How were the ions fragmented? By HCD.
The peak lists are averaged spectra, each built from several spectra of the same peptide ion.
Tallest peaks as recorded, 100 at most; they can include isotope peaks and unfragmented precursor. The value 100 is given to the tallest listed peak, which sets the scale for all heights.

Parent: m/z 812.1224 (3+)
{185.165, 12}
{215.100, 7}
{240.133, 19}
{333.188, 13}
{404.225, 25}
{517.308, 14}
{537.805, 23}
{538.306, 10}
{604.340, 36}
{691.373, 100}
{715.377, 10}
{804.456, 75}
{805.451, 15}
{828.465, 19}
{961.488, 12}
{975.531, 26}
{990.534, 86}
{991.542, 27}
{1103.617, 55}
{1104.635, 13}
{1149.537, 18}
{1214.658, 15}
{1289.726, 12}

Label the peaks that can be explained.
333.188 → y3+ +ASR
404.225 → y4+ +A
517.308 → y5+ +L
604.340 → y6+ +S
691.373 → y7+ +S
804.456 → y8+ +L
990.534 → y9+ +W
1103.617 → y10+ +L
1289.726 → y12+ +SV
715.377 → b7+
828.465 → b8+ +I
975.531 → b9+ +F
1214.658 → b12-H2O+
185.165 → a2+
805.451 → y8+ isotope
991.542 → y9+ isotope
1104.635 → y10+ isotope

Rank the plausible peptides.
IVGIC[Carbamidomethyl]TAIFVASVLWLSSLAASR
Chance of being right: 99%